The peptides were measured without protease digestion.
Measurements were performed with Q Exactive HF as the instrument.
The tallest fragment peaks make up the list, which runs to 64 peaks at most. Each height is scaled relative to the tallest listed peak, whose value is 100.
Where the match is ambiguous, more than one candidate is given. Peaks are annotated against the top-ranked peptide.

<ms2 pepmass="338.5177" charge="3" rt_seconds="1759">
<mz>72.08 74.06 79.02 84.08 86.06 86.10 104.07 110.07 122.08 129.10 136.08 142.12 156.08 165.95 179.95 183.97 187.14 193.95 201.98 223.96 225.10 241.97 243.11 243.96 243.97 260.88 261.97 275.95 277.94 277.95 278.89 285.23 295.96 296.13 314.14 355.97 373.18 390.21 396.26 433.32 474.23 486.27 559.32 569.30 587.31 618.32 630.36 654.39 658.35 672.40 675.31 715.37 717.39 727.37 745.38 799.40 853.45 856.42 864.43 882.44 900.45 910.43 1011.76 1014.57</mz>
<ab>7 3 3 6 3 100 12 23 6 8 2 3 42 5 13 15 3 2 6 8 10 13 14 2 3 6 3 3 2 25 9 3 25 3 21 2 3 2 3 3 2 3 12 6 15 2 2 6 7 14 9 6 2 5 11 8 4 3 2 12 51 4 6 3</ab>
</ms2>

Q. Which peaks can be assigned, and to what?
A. 156.08 y1 | 243.11 y2 | 314.14 y3 | 799.40 y7 | 900.45 y8 | 486.27 b4 | 587.31 b5 | 225.10 y2-H2O | 296.13 y3-H2O | 882.44 y8-H2O | 569.30 b5-H2O | 187.14 a2 | 559.32 a5 | 373.18 internal TRD | 474.23 internal TRDT | 74.06 immonium T | 86.10 immonium L/I | 110.07 immonium H

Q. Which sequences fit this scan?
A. LTRDTIASH (prob. 99%)

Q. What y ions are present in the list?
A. y1, y2, y3, y7 and y8.